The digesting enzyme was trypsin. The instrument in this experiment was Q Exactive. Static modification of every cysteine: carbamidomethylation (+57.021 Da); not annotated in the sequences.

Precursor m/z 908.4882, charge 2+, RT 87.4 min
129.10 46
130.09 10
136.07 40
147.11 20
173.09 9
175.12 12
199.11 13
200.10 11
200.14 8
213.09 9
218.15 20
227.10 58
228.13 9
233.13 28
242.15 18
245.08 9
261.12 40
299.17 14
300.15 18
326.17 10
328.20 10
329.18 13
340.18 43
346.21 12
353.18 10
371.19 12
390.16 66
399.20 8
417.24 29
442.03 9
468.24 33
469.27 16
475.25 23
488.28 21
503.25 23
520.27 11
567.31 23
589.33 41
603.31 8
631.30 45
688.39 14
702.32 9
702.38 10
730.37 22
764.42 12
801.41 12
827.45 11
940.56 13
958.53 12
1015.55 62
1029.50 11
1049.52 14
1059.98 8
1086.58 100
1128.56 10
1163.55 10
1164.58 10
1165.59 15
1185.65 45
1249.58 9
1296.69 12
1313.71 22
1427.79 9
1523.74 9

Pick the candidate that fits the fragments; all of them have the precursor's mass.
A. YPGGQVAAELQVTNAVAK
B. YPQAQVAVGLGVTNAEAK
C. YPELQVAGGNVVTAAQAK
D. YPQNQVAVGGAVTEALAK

The answer is C. Matched ions (b and y): 3 for A, 4 for B, 20 for C and 4 for D.

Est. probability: 0.90
Explained peaks: 129.10 (y1-H2O+), 130.09 (y1-NH3+), 136.07 (immonium Y), 147.11 (y1+), 173.09 (TA internal), 199.11 (PE-CO internal), 200.10 (AQ internal), 200.14 (y2-H2O+), 218.15 (y2+), 227.10 (PE internal), 228.13 (QV internal), 233.13 (a2+), 242.15 (LQ internal), 261.12 (b2+), 299.17 (QVA internal), 328.20 (y3-H2O+), 329.18 (y3-NH3+), 340.18 (PEL internal), 346.21 (y3+), 353.18 (ELQ-H2O internal), 371.19 (ELQ internal), 390.16 (b3+), 417.24 (y4+), 468.24 (PELQ internal), 475.25 (a4+), 488.28 (y5+), 503.25 (b4+), 567.31 (PELQV internal), 589.33 (y6+), 603.31 (a5+), 631.30 (b5+), 688.39 (y7+), 702.38 (a6+), 730.37 (b6+), 801.41 (b7+), 958.53 (y10+), 1015.55 (y11+), 1029.50 (b10+), 1086.58 (y12+), 1128.56 (b11+), 1185.65 (y13+), 1296.69 (y14-NH3+), 1313.71 (y14+)